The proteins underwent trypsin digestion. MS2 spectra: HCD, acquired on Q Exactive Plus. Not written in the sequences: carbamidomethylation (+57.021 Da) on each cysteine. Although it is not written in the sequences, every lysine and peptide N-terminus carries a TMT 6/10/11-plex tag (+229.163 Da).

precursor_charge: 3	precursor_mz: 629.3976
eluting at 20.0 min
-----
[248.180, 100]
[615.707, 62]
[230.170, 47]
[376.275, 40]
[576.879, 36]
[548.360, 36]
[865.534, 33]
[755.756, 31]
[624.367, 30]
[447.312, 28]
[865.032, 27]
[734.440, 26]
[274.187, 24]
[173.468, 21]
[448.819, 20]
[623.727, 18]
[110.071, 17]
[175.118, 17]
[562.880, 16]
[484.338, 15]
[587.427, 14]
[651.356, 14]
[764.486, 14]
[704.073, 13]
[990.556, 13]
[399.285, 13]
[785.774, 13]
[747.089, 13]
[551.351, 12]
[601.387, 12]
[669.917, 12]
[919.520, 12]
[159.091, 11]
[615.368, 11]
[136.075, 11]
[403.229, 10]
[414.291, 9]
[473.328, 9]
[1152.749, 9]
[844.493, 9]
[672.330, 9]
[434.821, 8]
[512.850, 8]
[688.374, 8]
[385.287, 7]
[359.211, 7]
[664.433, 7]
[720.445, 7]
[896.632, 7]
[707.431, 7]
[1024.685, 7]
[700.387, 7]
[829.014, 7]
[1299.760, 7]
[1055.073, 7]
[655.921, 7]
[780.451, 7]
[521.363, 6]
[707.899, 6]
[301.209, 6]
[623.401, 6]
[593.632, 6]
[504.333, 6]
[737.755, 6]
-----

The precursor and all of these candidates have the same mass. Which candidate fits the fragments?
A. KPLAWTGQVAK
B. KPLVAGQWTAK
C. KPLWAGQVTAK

Final answer: B, KPLVAGQWTAK.

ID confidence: 0.99
Peak identities:
159.091	imm(W)
230.170	tag ion
359.211	y4-17(2+)
376.275	y1
399.285	b3(2+)
447.312	y2
448.819	b4(2+)
484.338	b5(2+)
504.333	b6-17(2+)
512.850	b6(2+)
548.360	y3
576.879	b7(2+)
587.427	b1
623.401	parent-18(3+)
623.727	parent-17(3+)
669.917	b8(2+)
720.445	b9(2+)
734.440	y4
844.493	y5-18
896.632	b4
919.520	y6
990.556	y7
1024.685	b6
1152.749	b7
1299.760	y10